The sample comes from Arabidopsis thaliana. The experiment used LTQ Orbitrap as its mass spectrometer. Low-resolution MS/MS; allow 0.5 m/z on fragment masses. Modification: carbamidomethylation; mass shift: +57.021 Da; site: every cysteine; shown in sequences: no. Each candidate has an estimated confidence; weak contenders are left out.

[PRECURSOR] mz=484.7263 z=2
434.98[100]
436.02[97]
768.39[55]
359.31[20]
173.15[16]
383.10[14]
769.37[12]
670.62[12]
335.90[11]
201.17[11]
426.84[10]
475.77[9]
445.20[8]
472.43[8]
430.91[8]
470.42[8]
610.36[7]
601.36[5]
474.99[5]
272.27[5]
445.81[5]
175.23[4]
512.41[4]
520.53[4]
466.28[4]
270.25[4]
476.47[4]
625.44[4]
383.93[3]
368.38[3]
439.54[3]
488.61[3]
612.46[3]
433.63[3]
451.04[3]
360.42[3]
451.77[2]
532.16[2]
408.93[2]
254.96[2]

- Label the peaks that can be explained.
  175.23 y1+, 272.27 y2+, 359.31 y3+, 601.36 y5+, 768.39 y6+, 201.17 b2+, 610.36 b5+, 335.90 y6-H3PO4++, 270.25 b3-H3PO4+, 512.41 b5-H3PO4+, 173.15 a2+, 436.02 precursor-H3PO4++, 475.77 precursor-H2O++, 360.42 y3+ isotope, 769.37 y6+ isotope

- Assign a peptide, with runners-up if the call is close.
  SIS(+79.97)IESPR
Probability: 99%
Alternative assignments: none

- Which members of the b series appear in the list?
  b2 and b5.

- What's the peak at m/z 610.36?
  m/z 610.36 = b5+; the first 5 residues (SISIE), charge 1+.

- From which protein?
  ABC transporter C family member 14 (ABCC14, Q9LZJ5), residues 892 to 899.